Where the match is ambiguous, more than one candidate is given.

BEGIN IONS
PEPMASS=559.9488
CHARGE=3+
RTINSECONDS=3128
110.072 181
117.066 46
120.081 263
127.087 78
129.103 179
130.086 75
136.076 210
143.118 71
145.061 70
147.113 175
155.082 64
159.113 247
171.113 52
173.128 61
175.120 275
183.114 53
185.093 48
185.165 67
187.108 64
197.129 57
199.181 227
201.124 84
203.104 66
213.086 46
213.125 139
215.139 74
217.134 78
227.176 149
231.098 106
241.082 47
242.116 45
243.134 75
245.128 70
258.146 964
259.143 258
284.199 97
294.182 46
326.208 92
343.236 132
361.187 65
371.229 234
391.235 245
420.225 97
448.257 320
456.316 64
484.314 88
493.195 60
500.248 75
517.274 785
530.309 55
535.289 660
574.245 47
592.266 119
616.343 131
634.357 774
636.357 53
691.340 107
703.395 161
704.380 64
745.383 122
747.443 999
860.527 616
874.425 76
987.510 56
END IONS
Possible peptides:
1. TEFDVVIEEVPSSAR, probability 99%
Modifications: none
Chemical formula: C73H116N18O27
Calculated monoisotopic mass: 1676.8257 Da
Share of listed intensity explained: 30%
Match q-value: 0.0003
Order not shown by the fragments: T1-E2, F3-D4, S12-A14
Fragment assignments: Imm-F 120.081, y1 175.120, a2 203.104, b2-H2O 213.086, b2 231.098, y5^2 259.143, y4 420.225, b4 493.195, y5-NH3 500.248, y5 517.274, y10-NH3^2 535.289, b5-H2O 574.245, b5 592.266, y6 616.343, b6 691.340, y7 745.383, y8 874.425, y9 987.510
Likely also present: SGLLLVSGPFK [z=2] - b2 145.061, y1 147.113, b3 258.146, y2 294.182, b4 371.229, y3 391.235, y4 448.257, b5 484.314, y6 634.357, y7 747.443, y8 860.527

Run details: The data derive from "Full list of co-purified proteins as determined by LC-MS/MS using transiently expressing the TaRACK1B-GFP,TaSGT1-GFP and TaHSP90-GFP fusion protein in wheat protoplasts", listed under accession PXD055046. The biological material was derived from Triticum aestivum. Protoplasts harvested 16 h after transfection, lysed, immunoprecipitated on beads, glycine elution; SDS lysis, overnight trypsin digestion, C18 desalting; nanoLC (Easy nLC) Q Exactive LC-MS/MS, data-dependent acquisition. Experimental condition: material: protoplasts; genotype: transient expression of TaSGT1-GFP; treatment: bait TaSGT1-GFP; time: 16 h after transfection; extract: immunoprecipitation eluate. Proteolysis was carried out with trypsin. The fragmentation method was HCD.